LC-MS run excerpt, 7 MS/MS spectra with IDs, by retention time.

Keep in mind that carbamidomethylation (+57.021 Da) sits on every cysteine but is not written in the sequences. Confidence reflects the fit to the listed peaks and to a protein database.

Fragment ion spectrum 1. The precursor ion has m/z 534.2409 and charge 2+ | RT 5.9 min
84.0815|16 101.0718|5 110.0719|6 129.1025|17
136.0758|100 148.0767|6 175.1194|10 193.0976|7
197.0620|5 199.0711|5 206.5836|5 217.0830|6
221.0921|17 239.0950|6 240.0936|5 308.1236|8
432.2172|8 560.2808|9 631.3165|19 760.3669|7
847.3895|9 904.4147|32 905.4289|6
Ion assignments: 175.1194 [y1]; 432.2172 [y3]; 560.2808 [y4]; 631.3165 [y5]; 760.3669 [y6]; 847.3895 [y7]; 904.4147 [y8]; 221.0921 [b2]; 308.1236 [b3]; 193.0976 [a2]; 199.0711 [int(SE-H2O)]; 217.0830 [int(SE)]; 101.0718 [imm Q]; 136.0758 [imm Y]
Call: YGSEAQQER
Confidence in the match: confident
Modified residues: none
Matched intensity: 77%
Measured neutral mass: 1066.467 Da

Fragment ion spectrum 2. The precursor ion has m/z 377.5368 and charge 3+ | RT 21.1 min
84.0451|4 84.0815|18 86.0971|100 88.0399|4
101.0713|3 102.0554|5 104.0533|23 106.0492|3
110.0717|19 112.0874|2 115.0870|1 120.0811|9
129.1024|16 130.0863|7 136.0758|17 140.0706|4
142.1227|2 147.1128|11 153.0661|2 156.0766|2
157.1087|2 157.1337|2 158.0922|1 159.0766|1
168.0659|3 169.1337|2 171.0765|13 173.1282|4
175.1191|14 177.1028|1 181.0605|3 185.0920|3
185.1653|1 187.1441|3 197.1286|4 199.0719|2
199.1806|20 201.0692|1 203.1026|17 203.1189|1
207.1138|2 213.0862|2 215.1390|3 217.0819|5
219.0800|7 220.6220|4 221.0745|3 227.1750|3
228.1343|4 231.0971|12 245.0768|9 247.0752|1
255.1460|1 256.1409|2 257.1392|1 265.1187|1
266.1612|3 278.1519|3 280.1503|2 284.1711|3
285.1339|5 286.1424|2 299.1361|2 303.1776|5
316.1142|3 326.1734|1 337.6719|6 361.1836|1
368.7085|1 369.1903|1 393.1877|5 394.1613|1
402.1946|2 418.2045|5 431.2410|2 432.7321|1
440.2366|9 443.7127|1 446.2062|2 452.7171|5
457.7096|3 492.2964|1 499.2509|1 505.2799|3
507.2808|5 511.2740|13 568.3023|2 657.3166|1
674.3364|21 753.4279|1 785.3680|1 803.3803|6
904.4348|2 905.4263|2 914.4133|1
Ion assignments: 175.1191 [y1]; 303.1776 [y2]; 440.2366 [y3]; 220.6220 [y3 2+]; 511.2740 [y4]; 256.1409 [y4 2+]; 674.3364 [y5]; 337.6719 [y5 2+]; 803.3803 [y6]; 402.1946 [y6 2+]; 904.4348 [y7]; 452.7171 [y7 2+]; 227.1750 [b2]; 157.1087 [y1-H2O]; 158.0922 [y1-NH3]; 657.3166 [y5-NH3]; 785.3680 [y6-H2O]; 393.1877 [y6-H2O 2+]; 443.7127 [y7-H2O 2+]; 199.1806 [a2]; 187.1441 [int(LT-CO)]; 197.1286 [int(LT-H2O)]; 203.1026 [int(TE-CO)]; 213.0862 [int(TE-H2O)]; 215.1390 [int(LT)]; 231.0971 [int(TE)]; 394.1613 [int(TEY)]; 84.0451 [imm E-H2O]; 86.0971 [imm L/I]; 101.0713 [imm Q]; 102.0554 [imm E]; 110.0717 [imm H]; 112.0874 [imm R-NH3]; 136.0758 [imm Y]
Call: LLTEYAHQR
Confidence in the match: confident
Modified residues: none
Matched intensity: 58%
Measured neutral mass: 1129.589 Da

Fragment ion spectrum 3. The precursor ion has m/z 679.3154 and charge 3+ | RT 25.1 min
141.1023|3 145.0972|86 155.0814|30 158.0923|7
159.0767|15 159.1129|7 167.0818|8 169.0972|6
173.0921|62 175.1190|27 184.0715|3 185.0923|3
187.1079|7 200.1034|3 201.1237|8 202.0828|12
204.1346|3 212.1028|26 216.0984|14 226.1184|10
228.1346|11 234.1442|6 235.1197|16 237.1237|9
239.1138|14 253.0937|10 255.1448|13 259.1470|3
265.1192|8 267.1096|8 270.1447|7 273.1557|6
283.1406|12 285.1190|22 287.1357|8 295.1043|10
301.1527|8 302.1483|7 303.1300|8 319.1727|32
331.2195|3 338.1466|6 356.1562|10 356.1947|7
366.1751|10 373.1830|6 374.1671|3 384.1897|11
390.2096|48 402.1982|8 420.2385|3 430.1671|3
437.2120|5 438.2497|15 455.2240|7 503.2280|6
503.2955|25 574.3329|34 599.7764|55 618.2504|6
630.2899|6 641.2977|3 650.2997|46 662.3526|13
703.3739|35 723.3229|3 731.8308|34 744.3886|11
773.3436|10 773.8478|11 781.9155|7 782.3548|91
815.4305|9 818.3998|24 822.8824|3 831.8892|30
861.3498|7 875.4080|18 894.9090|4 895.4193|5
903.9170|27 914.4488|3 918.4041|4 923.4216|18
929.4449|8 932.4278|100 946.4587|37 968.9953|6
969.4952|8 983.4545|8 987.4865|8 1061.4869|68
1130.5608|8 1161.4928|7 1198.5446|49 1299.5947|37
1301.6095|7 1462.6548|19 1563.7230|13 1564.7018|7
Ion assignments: 175.1190 [y1]; 319.1727 [y3]; 390.2096 [y4]; 503.2955 [y5]; 574.3329 [y6]; 703.3739 [y7]; 818.3998 [y8]; 946.4587 [y9]; 1061.4869 [y10]; 1198.5446 [y11]; 599.7764 [y11 2+]; 1299.5947 [y12]; 650.2997 [y12 2+]; 1462.6548 [y13]; 731.8308 [y13 2+]; 782.3548 [y14 2+]; 831.8892 [y15 2+]; 875.4080 [y16 2+]; 903.9170 [y17 2+]; 932.4278 [y18 2+]; 173.0921 [b2]; 287.1357 [b4]; 374.1671 [b5]; 158.0923 [y1-NH3]; 302.1483 [y3-NH3]; 373.1830 [y4-NH3]; 641.2977 [y12-H2O 2+]; 723.3229 [y13-NH3 2+]; 773.3436 [y14-H2O 2+]; 773.8478 [y14-NH3 2+]; 822.8824 [y15-H2O 2+]; 894.9090 [y17-H2O 2+]; 923.4216 [y18-H2O 2+]; 155.0814 [b2-H2O]; 212.1028 [b3-H2O]; 356.1562 [b5-H2O]; 455.2240 [b6-H2O]; 145.0972 [a2]; 159.0767 [int(TG)]; 159.1129 [int(SV-CO)]; 169.0972 [int(SV-H2O)]; 184.0715 [int(GGS-H2O)]; 187.1079 [int(SV)]; 201.1237 [int(VT)]; 202.0828 [int(GGS)]; 216.0984 [int(TGG)]; 237.1237 [int(TY-CO)]; 239.1138 [int(TH)]; 253.0937 [int(HD)]; 265.1192 [int(TY)]; 301.1527 [int(GGSV)]; 303.1300 [int(TGGS)]; 503.2280 [int(TYTH)]
Call: ATGGSVTYTHDQDEALAGSR
Confidence in the match: confident
Modified residues: none
Matched intensity: 78%
Measured neutral mass: 2034.924 Da

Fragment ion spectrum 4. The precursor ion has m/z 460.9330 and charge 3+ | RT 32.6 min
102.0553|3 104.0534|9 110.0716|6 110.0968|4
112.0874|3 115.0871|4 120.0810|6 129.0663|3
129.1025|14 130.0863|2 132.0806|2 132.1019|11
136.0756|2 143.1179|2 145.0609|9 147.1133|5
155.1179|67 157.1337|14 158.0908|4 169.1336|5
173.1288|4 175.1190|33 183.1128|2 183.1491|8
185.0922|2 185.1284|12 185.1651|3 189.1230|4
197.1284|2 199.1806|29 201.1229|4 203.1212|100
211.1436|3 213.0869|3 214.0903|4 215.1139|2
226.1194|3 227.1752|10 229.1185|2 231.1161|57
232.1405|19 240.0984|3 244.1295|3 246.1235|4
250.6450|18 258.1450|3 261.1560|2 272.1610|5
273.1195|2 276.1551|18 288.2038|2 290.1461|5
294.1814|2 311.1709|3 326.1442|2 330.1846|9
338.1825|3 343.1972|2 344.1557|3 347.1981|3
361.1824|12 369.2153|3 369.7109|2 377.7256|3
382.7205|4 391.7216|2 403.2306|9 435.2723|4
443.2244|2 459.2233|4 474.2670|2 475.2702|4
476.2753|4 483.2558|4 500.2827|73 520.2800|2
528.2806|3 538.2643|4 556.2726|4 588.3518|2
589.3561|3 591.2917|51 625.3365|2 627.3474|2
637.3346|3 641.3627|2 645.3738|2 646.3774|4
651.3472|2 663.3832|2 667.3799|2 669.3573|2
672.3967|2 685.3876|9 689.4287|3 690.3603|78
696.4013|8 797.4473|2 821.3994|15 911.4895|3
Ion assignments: 175.1190 [y1]; 290.1461 [y2]; 403.2306 [y3]; 500.2827 [y4]; 250.6450 [y4 2+]; 696.4013 [y6]; 797.4473 [y7]; 911.4895 [y8]; 347.1981 [y9 3+]; 227.1752 [b2]; 685.3876 [b6]; 343.1972 [b6 2+]; 391.7216 [b7 2+]; 158.0908 [y1-NH3]; 273.1195 [y2-NH3]; 483.2558 [y4-NH3]; 667.3799 [b6-H2O]; 382.7205 [b7-H2O 2+]; 199.1806 [a2]; 294.1814 [int(PVP)]; 112.0874 [imm R-NH3]
Call: IIDKNTPVPIDR
Confidence in the match: confident
Modified residues: none
Matched intensity: 25%
Measured neutral mass: 1379.777 Da

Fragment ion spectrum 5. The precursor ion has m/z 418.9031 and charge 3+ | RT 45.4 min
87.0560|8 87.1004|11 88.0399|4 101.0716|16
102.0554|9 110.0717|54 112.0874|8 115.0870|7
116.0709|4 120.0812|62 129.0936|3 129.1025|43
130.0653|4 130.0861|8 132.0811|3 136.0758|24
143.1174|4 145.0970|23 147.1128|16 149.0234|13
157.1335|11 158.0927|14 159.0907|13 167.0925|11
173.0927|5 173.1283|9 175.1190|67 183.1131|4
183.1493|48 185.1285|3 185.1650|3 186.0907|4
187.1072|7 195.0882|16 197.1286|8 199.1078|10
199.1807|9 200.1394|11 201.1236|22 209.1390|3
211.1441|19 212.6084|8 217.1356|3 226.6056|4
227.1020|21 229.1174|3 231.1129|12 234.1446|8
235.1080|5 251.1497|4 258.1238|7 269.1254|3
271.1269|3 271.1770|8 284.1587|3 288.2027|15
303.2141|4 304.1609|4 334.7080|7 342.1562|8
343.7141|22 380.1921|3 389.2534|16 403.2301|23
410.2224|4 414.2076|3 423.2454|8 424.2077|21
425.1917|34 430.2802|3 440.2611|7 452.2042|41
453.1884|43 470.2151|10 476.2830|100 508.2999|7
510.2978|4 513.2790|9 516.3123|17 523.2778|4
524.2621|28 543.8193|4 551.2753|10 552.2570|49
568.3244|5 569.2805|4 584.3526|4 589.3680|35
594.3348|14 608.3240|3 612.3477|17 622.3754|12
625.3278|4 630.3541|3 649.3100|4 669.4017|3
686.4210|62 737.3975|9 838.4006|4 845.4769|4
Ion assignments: 175.1190 [y1]; 288.2027 [y2]; 389.2534 [y3]; 476.2830 [y4]; 589.3680 [y5]; 686.4210 [y6]; 343.7141 [y6 2+]; 470.2151 [b4]; 569.2805 [b5]; 158.0927 [y1-NH3]; 271.1770 [y2-NH3]; 334.7080 [y6-H2O 2+]; 258.1238 [b2-H2O]; 452.2042 [b4-H2O]; 453.1884 [b4-NH3]; 226.6056 [b4-H2O 2+]; 551.2753 [b5-H2O]; 552.2570 [b5-NH3]; 649.3100 [b6-NH3]; 101.0716 [a1]; 167.0925 [int(GH-CO)]; 173.1283 [int(LS-CO)]; 183.1131 [int(LS-H2O)]; 183.1493 [int(PL-CO)]; 195.0882 [int(GH)]; 197.1286 [int(VP)]; 201.1236 [int(LS)]; 211.1441 [int(PL)]; 342.1562 [int(FGH)]; 110.0717 [imm H]; 112.0874 [imm R-NH3]; 120.0812 [imm F]
Call: QFGHVPLSTLR
Confidence in the match: confident
Modified residues: none
Matched intensity: 57%
Measured neutral mass: 1253.687 Da

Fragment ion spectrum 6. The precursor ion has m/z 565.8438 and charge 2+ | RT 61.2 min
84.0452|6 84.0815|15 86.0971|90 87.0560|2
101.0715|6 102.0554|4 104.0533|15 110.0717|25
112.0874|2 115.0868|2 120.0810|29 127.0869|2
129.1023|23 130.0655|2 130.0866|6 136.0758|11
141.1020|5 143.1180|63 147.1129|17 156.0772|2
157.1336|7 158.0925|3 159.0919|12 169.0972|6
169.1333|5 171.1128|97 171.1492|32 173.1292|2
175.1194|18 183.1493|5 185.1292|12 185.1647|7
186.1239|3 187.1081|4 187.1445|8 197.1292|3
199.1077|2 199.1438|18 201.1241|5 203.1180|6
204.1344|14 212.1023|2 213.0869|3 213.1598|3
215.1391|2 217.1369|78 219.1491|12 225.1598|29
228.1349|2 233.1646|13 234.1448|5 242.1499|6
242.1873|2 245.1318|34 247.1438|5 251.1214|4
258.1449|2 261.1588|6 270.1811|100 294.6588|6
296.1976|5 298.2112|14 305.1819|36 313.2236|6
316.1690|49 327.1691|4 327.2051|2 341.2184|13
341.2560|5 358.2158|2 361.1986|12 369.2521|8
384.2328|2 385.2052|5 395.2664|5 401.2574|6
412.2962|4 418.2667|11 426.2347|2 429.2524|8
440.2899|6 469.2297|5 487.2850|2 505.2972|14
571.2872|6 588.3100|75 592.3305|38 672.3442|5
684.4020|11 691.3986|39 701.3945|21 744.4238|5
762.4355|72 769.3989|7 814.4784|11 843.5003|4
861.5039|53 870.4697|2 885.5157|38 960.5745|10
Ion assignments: 147.1129 [y1]; 204.1344 [y2]; 305.1819 [y3]; 418.2667 [y4]; 505.2972 [y5]; 592.3305 [y6]; 691.3986 [y7]; 762.4355 [y8]; 861.5039 [y9]; 960.5745 [y10]; 171.1128 [b2]; 270.1811 [b3]; 369.2521 [b4]; 440.2899 [b5]; 129.1023 [y1-H2O]; 130.0866 [y1-NH3]; 186.1239 [y2-H2O]; 187.1081 [y2-NH3]; 487.2850 [y5-H2O]; 744.4238 [y8-H2O]; 843.5003 [y9-H2O]; 143.1180 [a2]; 242.1873 [a3]; 341.2560 [a4]; 171.1492 [int(VV-CO)]; 173.1292 [int(SL-CO)]; 185.1647 [int(LV-CO)]; 187.1445 [int(LT-CO)]; 197.1292 [int(LT-H2O)]; 199.1438 [int(VV)]; 201.1241 [int(SL)]; 213.1598 [int(LV)]; 215.1391 [int(LT)]; 258.1449 [int(AVS)]; 84.0815 [imm K-NH3]; 86.0971 [imm L/I]
Call: GLVVAVSSLTGK
Confidence in the match: confident
Modified residues: none
Matched intensity: 53%
Measured neutral mass: 1129.673 Da
Probably mixed in: MIALLPTSGAR [z=2] - 175.1194 [y1]; 245.1318 [b2]; 316.1690 [b3]; 429.2524 [b4]; 588.3100 [y6]; 701.3945 [y7]; 814.4784 [y8]; 885.5157 [y9]

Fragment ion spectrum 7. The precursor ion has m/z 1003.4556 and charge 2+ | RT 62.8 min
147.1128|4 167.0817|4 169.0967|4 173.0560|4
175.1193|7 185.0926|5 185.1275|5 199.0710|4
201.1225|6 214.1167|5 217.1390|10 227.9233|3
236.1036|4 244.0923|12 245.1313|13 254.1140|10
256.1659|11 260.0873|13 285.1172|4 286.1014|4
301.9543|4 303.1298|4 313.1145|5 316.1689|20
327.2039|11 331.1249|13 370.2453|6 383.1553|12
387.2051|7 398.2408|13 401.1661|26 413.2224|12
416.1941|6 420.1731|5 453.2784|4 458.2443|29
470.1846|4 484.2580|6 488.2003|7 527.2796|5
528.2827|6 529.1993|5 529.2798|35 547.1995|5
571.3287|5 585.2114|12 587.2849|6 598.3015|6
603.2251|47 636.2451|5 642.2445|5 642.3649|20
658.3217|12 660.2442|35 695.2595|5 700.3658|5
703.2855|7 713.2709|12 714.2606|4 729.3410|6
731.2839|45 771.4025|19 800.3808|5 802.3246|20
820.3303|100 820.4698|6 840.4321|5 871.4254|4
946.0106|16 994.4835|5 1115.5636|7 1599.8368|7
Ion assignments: 420.1731 [y5]; 636.2451 [y7]; 820.3303 [y9]; 245.1313 [b2]; 316.1689 [b3]; 387.2051 [b4]; 458.2443 [b5]; 529.2798 [b6]; 642.3649 [b7]; 771.4025 [b8]; 802.3246 [y9-H2O]; 840.4321 [b9-H2O]; 217.1390 [a2]; 214.1167 [int(AAA)]; 244.0923 [int(DGA)]; 256.1659 [int(LAA)]; 260.0873 [int(SDG)]; 327.2039 [int(LAAA)]; 331.1249 [int(SDGA)]; 401.1661 [int(PSSE)]; 488.2003 [int(PSSES)]; 603.2251 [int(PSSESD)]
Call: MLAAAALESAEGAPSSESDGAA
Confidence in the match: probable
Modified residues: none
Matched intensity: 53%
Measured neutral mass: 2004.897 Da

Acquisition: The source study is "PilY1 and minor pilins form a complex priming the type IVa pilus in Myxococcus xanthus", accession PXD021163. The biological material was derived from Myxococcus xanthus DK 1622. The study asks how PilY1 and four minor pilins contribute to type IVa pilus extension in Myxococcus xanthus. Label-free proteomics was used on whole-cell extracts of cells grown on CTT agar and on pull-downs of tagged PilY1.3 or PilW3 against tagged GFP controls, to find interaction partners within the pilus machine. The sample: strain: DK1622 derivative. The peptides result from digestion with trypsin. Tandem mass spectra were obtained on Q Exactive.